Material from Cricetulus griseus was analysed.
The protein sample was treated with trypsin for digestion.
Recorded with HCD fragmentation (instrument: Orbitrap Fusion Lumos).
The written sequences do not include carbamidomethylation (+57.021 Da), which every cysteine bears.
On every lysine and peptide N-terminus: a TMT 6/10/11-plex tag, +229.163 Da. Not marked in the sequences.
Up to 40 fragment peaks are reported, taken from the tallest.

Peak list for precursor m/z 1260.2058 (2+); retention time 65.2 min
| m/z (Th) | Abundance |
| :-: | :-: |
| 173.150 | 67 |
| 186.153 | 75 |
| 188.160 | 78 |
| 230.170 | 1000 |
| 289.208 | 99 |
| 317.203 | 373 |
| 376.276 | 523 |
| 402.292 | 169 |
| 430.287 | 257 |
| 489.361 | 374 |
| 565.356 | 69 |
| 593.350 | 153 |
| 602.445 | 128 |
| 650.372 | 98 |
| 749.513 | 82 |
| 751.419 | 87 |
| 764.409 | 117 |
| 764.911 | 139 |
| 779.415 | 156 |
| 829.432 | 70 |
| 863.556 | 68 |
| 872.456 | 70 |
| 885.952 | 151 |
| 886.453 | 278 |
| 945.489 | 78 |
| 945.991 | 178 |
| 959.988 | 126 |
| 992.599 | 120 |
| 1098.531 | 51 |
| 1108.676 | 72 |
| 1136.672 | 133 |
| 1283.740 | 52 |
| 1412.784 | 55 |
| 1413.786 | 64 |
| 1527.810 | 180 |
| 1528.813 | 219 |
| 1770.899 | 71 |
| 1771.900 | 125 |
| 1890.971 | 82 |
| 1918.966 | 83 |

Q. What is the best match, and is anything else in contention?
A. SIYGEKFEDENFILK, 99%

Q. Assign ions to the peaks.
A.
| m/z | ion |
|---|---|
| 376.28 | y1 |
| 489.36 | y2 |
| 602.45 | y3 |
| 749.51 | y4 |
| 863.56 | y5 |
| 992.60 | y6 |
| 317.20 | b1 |
| 430.29 | b2 |
| 593.35 | b3 |
| 650.37 | b4 |
| 779.42 | b5 |
| 1136.67 | b6 |
| 1283.74 | b7 |
| 1412.78 | b8 |
| 1527.81 | b9 |
| 764.41 | b9++ |
| 1770.90 | b11 |
| 885.95 | b11++ |
| 289.21 | a1 |
| 402.29 | a2 |
| 565.36 | a3 |
| 751.42 | a5 |
| 1108.68 | a6 |
| 230.17 | cleaved tag |
| 764.91 | b9++ iso1 |
| 886.45 | b11++ iso1 |
| 1413.79 | b8 iso1 |
| 1528.81 | b9 iso1 |
| 1771.90 | b11 iso1 |

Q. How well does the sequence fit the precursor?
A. m/z calculated: 1260.2037. Resulting error: +1.7 ppm.

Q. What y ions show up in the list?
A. y1, y2, y3, y4, y5 and y6.